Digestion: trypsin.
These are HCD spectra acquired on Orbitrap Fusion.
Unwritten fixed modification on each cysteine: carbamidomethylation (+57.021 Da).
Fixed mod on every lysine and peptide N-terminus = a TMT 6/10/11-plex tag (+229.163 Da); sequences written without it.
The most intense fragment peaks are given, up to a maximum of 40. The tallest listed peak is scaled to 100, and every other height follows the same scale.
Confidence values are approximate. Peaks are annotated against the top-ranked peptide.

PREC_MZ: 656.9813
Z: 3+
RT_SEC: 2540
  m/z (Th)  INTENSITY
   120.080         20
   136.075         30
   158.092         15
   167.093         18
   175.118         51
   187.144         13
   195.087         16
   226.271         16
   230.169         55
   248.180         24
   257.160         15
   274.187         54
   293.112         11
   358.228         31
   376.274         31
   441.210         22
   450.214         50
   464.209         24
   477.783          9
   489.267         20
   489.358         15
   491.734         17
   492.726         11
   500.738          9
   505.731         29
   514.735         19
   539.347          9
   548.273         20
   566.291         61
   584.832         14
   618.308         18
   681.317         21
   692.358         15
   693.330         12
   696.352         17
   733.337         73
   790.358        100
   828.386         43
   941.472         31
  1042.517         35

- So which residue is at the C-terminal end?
  Arginine [R].

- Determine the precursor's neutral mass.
  Mass (neutral) 1967.922 Da, computed as (m/z − 1.00728) × 3.

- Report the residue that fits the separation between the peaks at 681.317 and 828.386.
  The distance between the peaks is 147.069, which fits the residue mass of phenylalanine (F), 147.068.

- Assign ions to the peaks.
  120.080,immonium F
136.075,immonium Y
158.092,y1-NH3
167.093,int GH-CO
175.118,y1
195.087,int GH
230.169,whole tag
257.160,y2-NH3
274.187,y2
293.112,int YE
358.228,b1
464.209,b6++
489.267,b2
505.731,b7-H2O++
514.735,b7++
566.291,y4
618.308,b3
681.317,y5
733.337,b4
790.358,b5
828.386,y6
941.472,y7
1042.517,y8

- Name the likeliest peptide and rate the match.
  QMEDGHTLFDYEVR (99%)

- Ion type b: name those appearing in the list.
  b1, b2, b3, b4, b5, b6 and b7.

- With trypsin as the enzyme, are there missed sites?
  Missed cleavages: none.